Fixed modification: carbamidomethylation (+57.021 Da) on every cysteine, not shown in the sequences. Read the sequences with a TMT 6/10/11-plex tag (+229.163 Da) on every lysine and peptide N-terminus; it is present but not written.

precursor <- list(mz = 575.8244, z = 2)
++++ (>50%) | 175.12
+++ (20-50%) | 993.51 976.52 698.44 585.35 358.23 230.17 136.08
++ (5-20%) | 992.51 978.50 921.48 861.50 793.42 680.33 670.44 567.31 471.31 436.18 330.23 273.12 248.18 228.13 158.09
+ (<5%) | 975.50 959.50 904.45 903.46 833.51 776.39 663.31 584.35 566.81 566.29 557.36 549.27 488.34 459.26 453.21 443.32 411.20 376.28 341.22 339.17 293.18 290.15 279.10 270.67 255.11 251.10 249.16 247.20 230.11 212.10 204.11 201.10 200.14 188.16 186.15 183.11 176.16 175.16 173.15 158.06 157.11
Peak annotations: [(175.12, "y1 +R"), (290.15, "y2 +D"), (453.21, "y3 +Y"), (566.29, "y4 +L"), (680.33, "y5 +N"), (793.42, "y6 +L"), (358.23, "b1 +Q"), (471.31, "b2 +L"), (585.35, "b3 +N"), (698.44, "b4 +L"), (861.50, "b5 +Y"), (976.52, "b6 +D"), (157.11, "y1-H2O"), (158.09, "y1-NH3"), (273.12, "y2-NH3"), (436.18, "y3-NH3"), (549.27, "y4-NH3"), (663.31, "y5-NH3"), (776.39, "y6-NH3"), (959.50, "b6-NH3"), (330.23, "a1"), (443.32, "a2"), (557.36, "a3"), (670.44, "a4"), (833.51, "a5"), (566.81, "p-H2O^2"), (567.31, "p-NH3^2"), (200.14, "internal LN-CO"), (228.13, "internal LN"), (251.10, "internal YD-CO"), (279.10, "internal YD"), (341.22, "internal LNL"), (136.08, "imm Y"), (230.17, "whole tag")]
ID: QLNLYDR (very likely, 90%); QINIYDR (long shot, 5%)
PTMs: only the fixed ones
Monoisotopic mass: 1149.6345 Da
Precursor error: -0.2 ppm
Matched intensity: 76%
Bonds covered: 6 of 6
Neutral mass: 1149.634 Da
Residues whose order the peaks leave open: none

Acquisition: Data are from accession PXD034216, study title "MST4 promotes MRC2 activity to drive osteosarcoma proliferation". Organism(s): Homo sapiens. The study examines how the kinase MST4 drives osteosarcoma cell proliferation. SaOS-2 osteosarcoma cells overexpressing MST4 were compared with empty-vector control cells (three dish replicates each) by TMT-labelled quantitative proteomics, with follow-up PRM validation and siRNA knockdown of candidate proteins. The protein sample was treated with trypsin for digestion. Acquisition: HCD on Orbitrap Fusion.